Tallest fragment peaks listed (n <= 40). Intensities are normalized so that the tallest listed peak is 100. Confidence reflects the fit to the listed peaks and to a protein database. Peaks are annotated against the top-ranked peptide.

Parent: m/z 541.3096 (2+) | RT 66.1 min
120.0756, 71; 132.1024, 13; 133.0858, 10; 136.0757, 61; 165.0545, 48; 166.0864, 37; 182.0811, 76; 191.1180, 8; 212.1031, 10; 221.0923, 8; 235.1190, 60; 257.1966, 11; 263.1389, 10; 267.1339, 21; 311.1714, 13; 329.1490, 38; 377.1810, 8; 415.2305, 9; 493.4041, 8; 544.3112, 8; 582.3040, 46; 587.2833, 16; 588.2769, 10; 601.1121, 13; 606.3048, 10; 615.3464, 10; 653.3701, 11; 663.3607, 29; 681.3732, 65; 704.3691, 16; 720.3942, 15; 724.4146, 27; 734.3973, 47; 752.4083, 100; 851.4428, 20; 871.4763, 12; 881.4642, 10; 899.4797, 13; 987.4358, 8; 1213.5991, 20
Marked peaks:
y6	734.3973
b2 +HP	235.1190
b6	704.3691
b7 +F	851.4428
Call: HPINLEFLV, probability 0.90
Mods: none
Molecular formula: C52H80N12O13
Intensity explained: 14%
Bonds covered: 4 of 8
Precursor neutral mass: 1080.605 Da
Residues the ladder does not order: H1-P2, N4-E6, L8-V9
Probably mixed in: HPSLFVAFY [z=2] - y1 182.0811, y2 329.1490, b5 582.3040, b6 681.3732, b7 752.4083, b8 899.4797

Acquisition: The analysed material came from Homo sapiens. Sample details: strain: C1R.B*35:01; material: B-lymphoblastoid cells; genotype: transfected with HLA-B*35:01; treatment: uninfected; extract: HLA class I peptides immunopurified with W6/32 antibody; fraction: pool 9. Undigested sample; no protease applied. MS used: Q Exactive.